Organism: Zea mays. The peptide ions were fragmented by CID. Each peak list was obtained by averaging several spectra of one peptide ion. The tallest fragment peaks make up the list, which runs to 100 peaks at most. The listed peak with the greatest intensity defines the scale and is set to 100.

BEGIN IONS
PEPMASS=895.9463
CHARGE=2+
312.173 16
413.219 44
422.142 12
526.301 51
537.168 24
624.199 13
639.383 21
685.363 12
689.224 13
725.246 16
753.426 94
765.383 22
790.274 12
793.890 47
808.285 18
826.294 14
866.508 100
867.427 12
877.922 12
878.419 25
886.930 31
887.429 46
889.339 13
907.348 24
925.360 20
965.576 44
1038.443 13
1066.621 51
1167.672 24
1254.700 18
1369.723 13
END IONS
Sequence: GFGC(cam)DSTTVINILTHR, very strong
Monoisotopic mass: 1789.8781 Da
Cleavages seen: 14 of 15
Residues the ladder does not order: H15-R16
Marked peaks:
- 866.508: y7
- 753.426: y6
- 526.301: y4
- 1066.621: y9
- 793.890: y14++
- 887.429: p-NH3++
- 965.576: y8
- 413.219: y3
- 886.930: p-H2O++
- 907.348: b9-H2O
- 537.168: b5
- 1167.672: y10
- 765.383: y13++
- 639.383: y5
- 925.360: b9
- 808.285: b8-H2O
- 1254.700: y11
- 725.246: b7
- 312.173: y2
- 826.294: b8
- 1369.723: y12
- 1038.443: b10
- 624.199: b6
- 422.142: b4
- 867.427: y15++
- 685.363: y12++